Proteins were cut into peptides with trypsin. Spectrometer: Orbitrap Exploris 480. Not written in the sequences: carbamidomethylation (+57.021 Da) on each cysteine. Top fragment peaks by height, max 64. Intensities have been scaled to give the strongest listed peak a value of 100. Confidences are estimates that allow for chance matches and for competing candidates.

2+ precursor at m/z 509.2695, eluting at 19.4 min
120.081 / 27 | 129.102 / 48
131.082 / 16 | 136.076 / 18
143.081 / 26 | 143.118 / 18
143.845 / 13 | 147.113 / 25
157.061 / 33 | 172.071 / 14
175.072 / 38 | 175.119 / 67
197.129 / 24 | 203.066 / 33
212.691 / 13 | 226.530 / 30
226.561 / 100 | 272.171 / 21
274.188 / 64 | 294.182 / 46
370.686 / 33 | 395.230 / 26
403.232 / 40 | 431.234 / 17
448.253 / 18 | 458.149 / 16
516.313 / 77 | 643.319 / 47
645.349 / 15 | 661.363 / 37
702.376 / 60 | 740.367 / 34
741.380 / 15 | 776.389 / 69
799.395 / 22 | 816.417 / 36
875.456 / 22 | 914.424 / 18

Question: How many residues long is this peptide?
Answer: Its length is 11 residues.

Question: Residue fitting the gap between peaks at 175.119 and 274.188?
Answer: A gap of 99.069 fits valine (V), residue mass 99.068.

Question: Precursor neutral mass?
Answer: From (m/z − 1.00728) × 2 we get 1016.524 Da.

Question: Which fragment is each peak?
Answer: {"y1 +R": 175.119, "y2 +V": 274.188, "y4 +SS": 448.253, "y7 +GGV": 661.363, "y8 +D": 776.389, "y9 +V": 875.456, "b2 +AA": 143.081}

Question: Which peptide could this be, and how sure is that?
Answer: AAVDGGVSSVR 99%
Likely also present: SDNGEIEVR, charge 2, m/z 509.74; its peaks: b2 203.066, y3 403.232, y4 516.313, y6 702.376, y7 816.417